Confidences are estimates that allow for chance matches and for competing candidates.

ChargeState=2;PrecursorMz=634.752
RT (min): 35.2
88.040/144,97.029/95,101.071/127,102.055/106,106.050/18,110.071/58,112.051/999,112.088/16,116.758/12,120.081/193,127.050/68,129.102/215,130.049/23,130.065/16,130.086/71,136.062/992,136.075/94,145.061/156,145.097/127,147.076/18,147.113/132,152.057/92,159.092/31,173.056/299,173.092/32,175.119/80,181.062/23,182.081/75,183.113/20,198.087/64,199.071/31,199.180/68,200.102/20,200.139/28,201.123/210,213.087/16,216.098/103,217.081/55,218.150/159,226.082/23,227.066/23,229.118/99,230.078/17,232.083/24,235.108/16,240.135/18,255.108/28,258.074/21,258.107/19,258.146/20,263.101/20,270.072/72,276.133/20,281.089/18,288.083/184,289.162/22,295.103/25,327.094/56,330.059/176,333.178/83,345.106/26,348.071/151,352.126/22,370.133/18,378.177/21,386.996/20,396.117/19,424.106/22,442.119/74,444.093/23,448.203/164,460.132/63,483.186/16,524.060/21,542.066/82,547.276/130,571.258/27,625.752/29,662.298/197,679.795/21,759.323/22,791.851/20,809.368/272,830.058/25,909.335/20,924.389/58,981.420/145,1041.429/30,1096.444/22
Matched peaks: 147.113 (y1) | 218.150 (y2) | 333.178 (y3) | 448.203 (y4) | 547.276 (y5) | 662.298 (y6) | 809.368 (y7) | 924.389 (y8) | 981.420 (y9) | 1096.444 (y10) | 173.056 (b2) | 288.083 (b3) | 345.106 (b4) | 460.132 (b5) | 129.102 (y1-18) | 130.086 (y1-17) | 200.139 (y2-18) | 201.123 (y2-17) | 270.072 (b3-18) | 327.094 (b4-18) | 442.119 (b5-18) | 88.040 (a1) | 145.061 (a2) | 625.752 (prec-18^2+) | 230.078 (GDG internal) | 120.081 (F immonium)
Potential peptides:
1) DGDGDFDVDDAK (prob. 0.99)
Modifications: none
Formula: C51H73N13O25
Protein: Aspartyl/asparaginyl beta-hydroxylase (ASPH, Q12797)
Location: 93-104
Species: Homo sapiens
Residues the ladder does not order: D1-G2

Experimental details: Species of origin: Homo sapiens. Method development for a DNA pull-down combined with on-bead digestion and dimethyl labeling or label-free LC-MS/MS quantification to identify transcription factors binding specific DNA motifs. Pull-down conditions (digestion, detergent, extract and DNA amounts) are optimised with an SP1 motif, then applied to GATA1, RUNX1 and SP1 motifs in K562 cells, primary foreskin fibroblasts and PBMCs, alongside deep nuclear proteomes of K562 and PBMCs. Sample conditions: material: peripheral blood mononuclear cell nuclear extract; treatment: none (nuclear proteome); extract: nuclear extract, FASP digest; method: label-free, SAX fractionation; fraction: SAX pH 3. These are HCD spectra.